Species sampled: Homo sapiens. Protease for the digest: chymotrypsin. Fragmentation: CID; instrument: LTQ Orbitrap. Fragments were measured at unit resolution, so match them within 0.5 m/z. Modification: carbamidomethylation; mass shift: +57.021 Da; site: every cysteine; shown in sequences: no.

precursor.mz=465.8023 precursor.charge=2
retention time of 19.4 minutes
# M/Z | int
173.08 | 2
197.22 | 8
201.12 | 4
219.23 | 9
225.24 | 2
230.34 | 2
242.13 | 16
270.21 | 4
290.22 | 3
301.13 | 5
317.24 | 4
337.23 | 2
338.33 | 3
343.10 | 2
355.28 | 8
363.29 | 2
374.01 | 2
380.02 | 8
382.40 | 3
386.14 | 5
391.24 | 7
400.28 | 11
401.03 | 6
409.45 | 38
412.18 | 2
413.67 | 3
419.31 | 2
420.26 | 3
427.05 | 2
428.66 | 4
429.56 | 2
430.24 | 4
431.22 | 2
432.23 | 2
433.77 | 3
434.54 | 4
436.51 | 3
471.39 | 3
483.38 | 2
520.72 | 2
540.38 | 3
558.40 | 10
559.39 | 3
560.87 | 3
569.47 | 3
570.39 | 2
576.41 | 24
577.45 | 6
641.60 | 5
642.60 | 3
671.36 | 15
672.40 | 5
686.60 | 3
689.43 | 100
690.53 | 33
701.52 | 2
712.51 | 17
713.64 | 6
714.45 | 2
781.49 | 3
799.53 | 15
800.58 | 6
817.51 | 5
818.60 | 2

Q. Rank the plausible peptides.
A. IKLKSAASL
Confidence in the match: high

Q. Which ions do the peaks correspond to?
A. 201.12 [y2-18], 219.23 [y2], 225.24 [b2-17], 242.13 [b2], 290.22 [y3], 337.23 [b3-18], 338.33 [b3-17], 355.28 [b3], 400.28 [b8^2 or y8-18^2], 409.45 [y8^2], 430.24 [y5-18], 483.38 [b4], 558.40 [y6-18], 576.41 [y6], 577.45 [y6 iso1], 641.60 [b6], 671.36 [y7-18], 689.43 [y7], 690.53 [y7 iso1], 712.51 [b7], 713.64 [b7 iso1], 781.49 [b8-18], 799.53 [b8], 817.51 [y8], 818.60 [y8 iso1]